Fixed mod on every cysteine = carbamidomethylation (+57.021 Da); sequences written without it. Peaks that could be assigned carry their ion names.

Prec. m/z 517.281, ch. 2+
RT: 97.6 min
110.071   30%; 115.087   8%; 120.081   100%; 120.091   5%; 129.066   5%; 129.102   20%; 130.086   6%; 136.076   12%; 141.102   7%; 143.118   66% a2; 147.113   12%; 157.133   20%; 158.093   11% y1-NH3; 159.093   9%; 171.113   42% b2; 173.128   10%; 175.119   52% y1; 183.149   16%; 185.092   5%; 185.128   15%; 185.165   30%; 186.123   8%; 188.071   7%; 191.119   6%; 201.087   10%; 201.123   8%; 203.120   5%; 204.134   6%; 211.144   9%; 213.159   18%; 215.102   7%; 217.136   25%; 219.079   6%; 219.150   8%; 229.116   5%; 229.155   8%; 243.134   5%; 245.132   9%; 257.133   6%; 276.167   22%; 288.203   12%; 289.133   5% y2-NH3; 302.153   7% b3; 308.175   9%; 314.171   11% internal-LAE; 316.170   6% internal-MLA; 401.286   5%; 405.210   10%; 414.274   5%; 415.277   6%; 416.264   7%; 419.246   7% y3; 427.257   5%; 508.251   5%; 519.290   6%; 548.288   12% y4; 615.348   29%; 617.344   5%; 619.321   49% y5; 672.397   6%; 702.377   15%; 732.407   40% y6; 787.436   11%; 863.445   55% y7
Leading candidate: AVMLAELMR
Probability correct: 0.99
Chemical formula: C44H80N12O12S2 | Intensity explained: 37% | Cleavages seen: 6 of 8 | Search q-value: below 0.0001 | Protein: UDP-N-acetylmuramate--L-alanine ligase (murC, Q1LIM7) | Precursor neutral mass: 1032.547 Da | Order not fixed by the main ion series: A1-V2, L7-M8
Another precursor seems to contribute: IVVDMSSISPIETR [z=3] - 213.159 (b2), 276.167 (y2), 405.210 (y3), 427.257 (b4), 615.348 (y5), 702.377 (y6)

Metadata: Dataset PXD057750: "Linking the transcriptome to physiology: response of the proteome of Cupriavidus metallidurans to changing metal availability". The sample comes from Cupriavidus metallidurans CH34. Sample conditions: medium: Tris-buffered mineral salt medium with sodium gluconate. Cleavage enzyme: trypsin. Fragmentation by HCD; spectra measured on Orbitrap Exploris 480.